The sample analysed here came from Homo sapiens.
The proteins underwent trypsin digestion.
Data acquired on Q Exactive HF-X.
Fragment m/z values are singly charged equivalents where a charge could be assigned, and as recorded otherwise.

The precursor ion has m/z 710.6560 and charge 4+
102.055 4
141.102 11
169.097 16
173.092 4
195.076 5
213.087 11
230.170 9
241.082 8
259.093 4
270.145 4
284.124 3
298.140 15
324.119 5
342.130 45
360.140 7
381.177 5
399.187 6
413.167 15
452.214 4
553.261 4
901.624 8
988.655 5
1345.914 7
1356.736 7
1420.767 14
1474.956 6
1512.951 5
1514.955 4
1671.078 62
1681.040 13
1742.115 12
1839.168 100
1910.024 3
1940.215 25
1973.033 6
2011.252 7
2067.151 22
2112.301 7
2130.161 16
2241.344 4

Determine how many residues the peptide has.
Its length is 21 residues.

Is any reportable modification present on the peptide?
Yes, the peptide carries acetylation on the N-terminus, a TMT 6/10/11-plex tag on K16, a TMT 6/10/11-plex tag on K20 and a TMT 6/10/11-plex tag on K21.

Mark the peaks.
mz,ion
901.624,y4
988.655,y5
1345.914,y6
1474.956,y7
1671.078,y9
1742.115,y10
1839.168,y11
1940.215,y12
2011.252,y13
2112.301,y14
2241.344,y15
259.093,b2
360.140,b3
241.082,b2-H2O
342.130,b3-H2O
413.167,b4-H2O
102.055,a1
141.102,internal AP-CO
169.097,internal AP
173.092,internal TA
270.145,internal TAP
298.140,internal PAE
399.187,internal ETAP
230.170,whole tag

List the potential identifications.
[+42.0106]-SETAPAETATPAPVEK[+229.1629]SPAK[+229.1629]K[+229.1629]
Estimated confidence: 0.99
Alternative assignments: none